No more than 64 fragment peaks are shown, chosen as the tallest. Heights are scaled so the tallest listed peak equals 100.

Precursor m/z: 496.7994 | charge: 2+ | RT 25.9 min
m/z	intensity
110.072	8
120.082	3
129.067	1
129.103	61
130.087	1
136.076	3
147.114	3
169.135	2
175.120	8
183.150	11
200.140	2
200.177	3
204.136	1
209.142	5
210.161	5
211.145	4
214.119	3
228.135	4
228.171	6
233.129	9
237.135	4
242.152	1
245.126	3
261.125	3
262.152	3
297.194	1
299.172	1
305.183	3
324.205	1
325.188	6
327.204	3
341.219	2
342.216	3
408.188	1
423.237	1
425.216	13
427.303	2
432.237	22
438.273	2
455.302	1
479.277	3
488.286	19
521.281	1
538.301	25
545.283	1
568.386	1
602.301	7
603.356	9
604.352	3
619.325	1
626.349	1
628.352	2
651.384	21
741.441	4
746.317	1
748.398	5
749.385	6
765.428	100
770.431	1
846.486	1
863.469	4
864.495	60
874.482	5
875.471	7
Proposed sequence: KVNLLYSR, 99%
Chemical formula: C45H77N13O12
Monoisotopic mass: 991.5815 Da
Mass error: +2.8 ppm
Intensity explained: 61%
Protein's organism: Homo sapiens
Precursor neutral mass: 991.584 Da
Residues the ladder does not order: none
Assignments:
m/z 136.076: imm(Y)
m/z 175.120: y1
m/z 200.140: internal NL-CO
m/z 200.177: a2
m/z 210.161: b2-H2O
m/z 211.145: b2-NH3
m/z 214.119: internal VN
m/z 228.135: internal NL
m/z 228.171: b2
m/z 245.126: y2-NH3
m/z 262.152: y2
m/z 324.205: b3-H2O
m/z 325.188: b3-NH3
m/z 327.204: internal VNL
m/z 341.219: internal NLL
m/z 342.216: b3
m/z 408.188: y3-NH3
m/z 425.216: y3
m/z 427.303: a4
m/z 438.273: b4-NH3
m/z 455.302: b4
m/z 488.286: prec-NH3++
m/z 538.301: y4
m/z 568.386: b5
m/z 651.384: y5
m/z 748.398: y6-NH3
m/z 765.428: y6
m/z 846.486: y7-H2O
m/z 864.495: y7

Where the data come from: The material is from Homo sapiens. Fragmented using HCD.